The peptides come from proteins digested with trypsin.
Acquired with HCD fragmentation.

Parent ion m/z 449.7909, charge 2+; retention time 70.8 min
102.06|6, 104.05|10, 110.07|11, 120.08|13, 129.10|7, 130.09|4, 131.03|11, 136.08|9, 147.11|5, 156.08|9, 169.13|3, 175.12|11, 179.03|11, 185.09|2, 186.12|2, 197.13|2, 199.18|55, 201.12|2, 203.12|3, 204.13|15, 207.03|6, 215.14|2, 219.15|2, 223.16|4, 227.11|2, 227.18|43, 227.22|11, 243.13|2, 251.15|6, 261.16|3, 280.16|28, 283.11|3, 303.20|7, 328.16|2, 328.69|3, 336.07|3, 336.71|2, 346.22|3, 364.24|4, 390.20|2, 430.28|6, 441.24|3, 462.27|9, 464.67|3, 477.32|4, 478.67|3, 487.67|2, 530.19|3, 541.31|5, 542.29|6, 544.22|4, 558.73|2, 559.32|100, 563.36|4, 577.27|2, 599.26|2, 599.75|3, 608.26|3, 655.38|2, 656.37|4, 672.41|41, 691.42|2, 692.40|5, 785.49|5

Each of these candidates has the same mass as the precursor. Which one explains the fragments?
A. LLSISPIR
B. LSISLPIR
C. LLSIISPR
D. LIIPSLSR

Answer: D
Series b and y, matched ions: 5 for A, 3 for B, 5 for C and 8 for D.

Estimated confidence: 99%
Fragment annotation: 175.12 is y1, 185.09 is int(PS), 199.18 is a2, 201.12 is int(SL), 227.18 is b2, 280.16 is y5++, 336.71 is y6++, 462.27 is y4, 541.31 is y5-H2O, 542.29 is y5-NH3, 559.32 is y5, 655.38 is y6-NH3, 672.41 is y6, 785.49 is y7